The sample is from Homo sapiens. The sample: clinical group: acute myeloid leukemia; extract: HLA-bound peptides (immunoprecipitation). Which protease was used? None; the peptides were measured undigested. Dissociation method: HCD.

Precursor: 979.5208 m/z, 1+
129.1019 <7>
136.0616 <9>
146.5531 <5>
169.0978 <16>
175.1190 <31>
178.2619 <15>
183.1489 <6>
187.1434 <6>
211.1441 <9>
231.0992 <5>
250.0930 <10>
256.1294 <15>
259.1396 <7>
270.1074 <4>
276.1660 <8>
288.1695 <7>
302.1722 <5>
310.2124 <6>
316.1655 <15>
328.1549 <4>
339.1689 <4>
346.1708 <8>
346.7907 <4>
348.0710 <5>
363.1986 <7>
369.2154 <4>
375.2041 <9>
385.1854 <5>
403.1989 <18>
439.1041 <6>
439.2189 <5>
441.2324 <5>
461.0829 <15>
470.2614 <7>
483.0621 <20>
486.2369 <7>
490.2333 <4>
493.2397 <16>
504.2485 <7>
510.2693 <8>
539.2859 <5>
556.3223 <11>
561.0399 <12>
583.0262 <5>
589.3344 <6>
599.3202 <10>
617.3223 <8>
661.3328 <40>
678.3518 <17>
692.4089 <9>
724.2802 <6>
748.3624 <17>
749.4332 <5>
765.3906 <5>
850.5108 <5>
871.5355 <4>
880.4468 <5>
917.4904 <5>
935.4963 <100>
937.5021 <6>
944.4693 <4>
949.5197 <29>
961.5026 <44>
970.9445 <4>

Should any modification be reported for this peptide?
No, none.

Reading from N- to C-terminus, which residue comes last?
Arginine, R.

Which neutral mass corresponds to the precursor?
978.514 Da. Working: subtract the proton mass 1.00728 from the m/z, then multiply by 1.

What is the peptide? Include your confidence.
TLSPAFSTR
Confidence: confident

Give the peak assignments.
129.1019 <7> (?)
136.0616 <9> (?)
146.5531 <5> (?)
169.0978 <16> (?)
175.1190 <31> (y1)
178.2619 <15> (?)
183.1489 <6> (?)
187.1434 <6> (a2)
211.1441 <9> (?)
231.0992 <5> (?)
250.0930 <10> (?)
256.1294 <15> (int(SPA))
259.1396 <7> (?)
270.1074 <4> (?)
276.1660 <8> (y2)
288.1695 <7> (?)
302.1722 <5> (b3)
310.2124 <6> (?)
316.1655 <15> (int(PAF))
328.1549 <4> (?)
339.1689 <4> (?)
346.1708 <8> (?)
346.7907 <4> (?)
348.0710 <5> (?)
363.1986 <7> (y3)
369.2154 <4> (int(LSPA))
375.2041 <9> (?)
385.1854 <5> (?)
403.1989 <18> (int(SPAF))
439.1041 <6> (?)
439.2189 <5> (?)
441.2324 <5> (?)
461.0829 <15> (?)
470.2614 <7> (b5)
483.0621 <20> (?)
486.2369 <7> (?)
490.2333 <4> (?)
493.2397 <16> (y4-17)
504.2485 <7> (int(PAFST))
510.2693 <8> (y4)
539.2859 <5> (?)
556.3223 <11> (?)
561.0399 <12> (?)
583.0262 <5> (?)
589.3344 <6> (a6)
599.3202 <10> (b6-18)
617.3223 <8> (b6)
661.3328 <40> (y6-17)
678.3518 <17> (y6)
692.4089 <9> (?)
724.2802 <6> (?)
748.3624 <17> (y7-17)
749.4332 <5> (?)
765.3906 <5> (y7)
850.5108 <5> (?)
871.5355 <4> (?)
880.4468 <5> (?)
917.4904 <5> (?)
935.4963 <100> (?)
937.5021 <6> (?)
944.4693 <4> (?)
949.5197 <29> (?)
961.5026 <44> (parent-18)
970.9445 <4> (?)

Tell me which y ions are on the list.
y1, y2, y3, y4, y6 and y7.

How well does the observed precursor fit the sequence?
The m/z calculates to 979.5207, so the error is +0.1 ppm.

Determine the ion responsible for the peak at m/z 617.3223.
At m/z 617.3223 the ion is b6, which denotes the first 6 residues (TLSPAF), charge 1+.